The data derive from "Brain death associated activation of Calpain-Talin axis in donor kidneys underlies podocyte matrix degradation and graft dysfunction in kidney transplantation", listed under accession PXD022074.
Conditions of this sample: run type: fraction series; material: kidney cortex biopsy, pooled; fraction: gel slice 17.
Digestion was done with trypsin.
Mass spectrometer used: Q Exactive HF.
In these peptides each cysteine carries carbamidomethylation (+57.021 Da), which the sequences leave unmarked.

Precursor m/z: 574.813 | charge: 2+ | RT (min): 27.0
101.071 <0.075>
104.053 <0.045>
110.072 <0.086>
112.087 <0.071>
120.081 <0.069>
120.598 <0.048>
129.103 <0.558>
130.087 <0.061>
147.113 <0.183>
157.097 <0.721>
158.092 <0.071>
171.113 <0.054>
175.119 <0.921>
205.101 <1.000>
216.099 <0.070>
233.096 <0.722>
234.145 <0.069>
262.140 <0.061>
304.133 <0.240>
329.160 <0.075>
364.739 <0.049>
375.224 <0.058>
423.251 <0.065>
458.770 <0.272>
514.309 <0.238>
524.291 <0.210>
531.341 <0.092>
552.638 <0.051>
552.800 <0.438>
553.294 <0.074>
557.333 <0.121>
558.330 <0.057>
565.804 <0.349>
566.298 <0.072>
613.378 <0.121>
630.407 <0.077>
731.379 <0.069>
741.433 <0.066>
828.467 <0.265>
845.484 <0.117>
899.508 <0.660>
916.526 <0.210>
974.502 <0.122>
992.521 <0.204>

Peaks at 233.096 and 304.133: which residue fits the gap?
The spacing comes out at 71.037. That corresponds to alanine (A), residue mass 71.037.

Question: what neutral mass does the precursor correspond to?
1147.611 Da, found by subtracting 1.00728 from the m/z and multiplying the difference by 2.

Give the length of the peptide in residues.
Length: 10 residues.

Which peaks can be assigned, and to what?
- 175.12: y1 +R
- 531.34: y4 +SIR
- 630.41: y5 +V
- 423.25: y7++ +SQ
- 916.53: y8 +A
- 458.77: y8++
- 524.29: y9++ +M
- 233.10: b2 +TM
- 304.13: b3 +A
- 974.50: b9
- 158.09: y1-NH3
- 514.31: y4-NH3
- 613.38: y5-NH3
- 741.43: y6-NH3
- 828.47: y7-NH3
- 899.51: y8-NH3
- 205.10: a2
- 565.80: parent-H2O++
- 566.30: parent-NH3++
- 216.10: internal SQ
- 101.07: Q immonium
- 104.05: M immonium
- 112.09: R-NH3 immonium

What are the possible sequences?
TMASQVSIRR (99%)

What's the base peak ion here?
m/z 205.101, ion a2, the first 2 residues (TM), charge 1+, minus CO.

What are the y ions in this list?
y1, y4, y5, y7, y8 and y9.

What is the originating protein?
Large ribosomal subunit protein mL45 (MRPL45, Q9BRJ2), residues 115 to 124.